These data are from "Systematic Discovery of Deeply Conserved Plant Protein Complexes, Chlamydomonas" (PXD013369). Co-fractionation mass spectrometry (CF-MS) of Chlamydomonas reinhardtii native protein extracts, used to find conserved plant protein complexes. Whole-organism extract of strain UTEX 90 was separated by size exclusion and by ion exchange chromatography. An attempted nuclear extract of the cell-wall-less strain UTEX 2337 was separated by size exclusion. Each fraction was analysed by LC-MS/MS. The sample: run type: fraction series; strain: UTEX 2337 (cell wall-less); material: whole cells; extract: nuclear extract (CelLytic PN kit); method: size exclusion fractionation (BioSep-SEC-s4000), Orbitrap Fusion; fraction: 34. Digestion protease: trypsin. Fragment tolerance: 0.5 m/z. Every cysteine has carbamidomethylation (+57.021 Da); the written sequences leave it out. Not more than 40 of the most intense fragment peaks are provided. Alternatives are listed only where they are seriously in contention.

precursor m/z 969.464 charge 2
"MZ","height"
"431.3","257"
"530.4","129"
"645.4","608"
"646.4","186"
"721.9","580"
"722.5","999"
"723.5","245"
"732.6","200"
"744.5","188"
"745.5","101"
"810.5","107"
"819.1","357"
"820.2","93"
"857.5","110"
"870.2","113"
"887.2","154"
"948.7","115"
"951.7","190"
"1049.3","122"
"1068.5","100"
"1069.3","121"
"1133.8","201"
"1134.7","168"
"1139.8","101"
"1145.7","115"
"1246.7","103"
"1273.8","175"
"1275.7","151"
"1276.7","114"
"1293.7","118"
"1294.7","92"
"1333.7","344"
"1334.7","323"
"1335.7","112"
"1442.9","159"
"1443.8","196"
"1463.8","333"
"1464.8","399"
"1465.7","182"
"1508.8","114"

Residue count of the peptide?
It has 17 residues.

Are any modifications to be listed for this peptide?
None to report.

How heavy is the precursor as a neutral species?
Evaluating 2 × (m/z − 1.00728) gives 1936.913 Da.

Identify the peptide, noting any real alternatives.
#1 SSMISVSTCQLVDVQQR: very high, 99%

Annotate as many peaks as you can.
{"431.3": "y3", "530.4": "y4", "645.4": "y5", "646.4": "y5+i", "744.5": "y6", "745.5": "y6+i", "857.5": "y7", "1145.7": "y9", "1246.7": "y10", "1275.7": "b12-H2O", "1293.7": "b12", "1294.7": "b12+i", "1333.7": "y11", "1334.7": "y11+i"}